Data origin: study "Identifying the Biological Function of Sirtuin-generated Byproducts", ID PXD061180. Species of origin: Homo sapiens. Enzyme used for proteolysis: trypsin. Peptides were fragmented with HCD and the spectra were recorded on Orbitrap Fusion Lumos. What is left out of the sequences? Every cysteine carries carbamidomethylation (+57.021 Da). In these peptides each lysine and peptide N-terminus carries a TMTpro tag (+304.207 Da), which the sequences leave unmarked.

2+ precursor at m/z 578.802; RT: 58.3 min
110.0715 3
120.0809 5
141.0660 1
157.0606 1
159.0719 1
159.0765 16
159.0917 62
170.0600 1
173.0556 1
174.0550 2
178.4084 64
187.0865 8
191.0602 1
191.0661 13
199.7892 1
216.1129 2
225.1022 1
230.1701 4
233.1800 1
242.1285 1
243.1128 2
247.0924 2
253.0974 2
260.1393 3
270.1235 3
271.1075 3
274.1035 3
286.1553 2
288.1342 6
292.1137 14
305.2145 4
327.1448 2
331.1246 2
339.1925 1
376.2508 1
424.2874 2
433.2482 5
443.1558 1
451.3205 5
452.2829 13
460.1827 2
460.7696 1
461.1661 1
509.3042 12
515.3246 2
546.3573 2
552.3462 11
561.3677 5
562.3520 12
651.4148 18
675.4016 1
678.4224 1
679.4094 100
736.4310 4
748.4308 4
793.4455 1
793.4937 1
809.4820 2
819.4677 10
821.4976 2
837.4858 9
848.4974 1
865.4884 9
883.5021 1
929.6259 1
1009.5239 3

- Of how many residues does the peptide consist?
  The peptide has 8 residues.

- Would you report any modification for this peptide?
  The answer is no.

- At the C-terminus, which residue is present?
  Aspartate [D].

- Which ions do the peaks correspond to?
  y2+ +GD (191.0661) | y3+ +T (292.1137) | b1+ +F (452.2829) | b2+ +G (509.3042) | b4+ +AV (679.4094) | b5+ +W (865.4884) | y2-H2O+ (173.0556) | y3-H2O+ (274.1035) | y4-H2O+ (460.1827) | a1+ (424.2874) | a3+ (552.3462) | a4+ (651.4148) | internal TG-H2O (141.0660) | internal TG (159.0765) | internal WT-CO (260.1393) | internal WT-H2O (270.1235) | internal VW (286.1553) | internal WT (288.1342) | imm(F) (120.0809) | imm(W) (159.0917) | cleaved tag (305.2145)

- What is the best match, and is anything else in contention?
  FGAVWTGD
Confidence: very likely, 95%
Other contenders: nothing close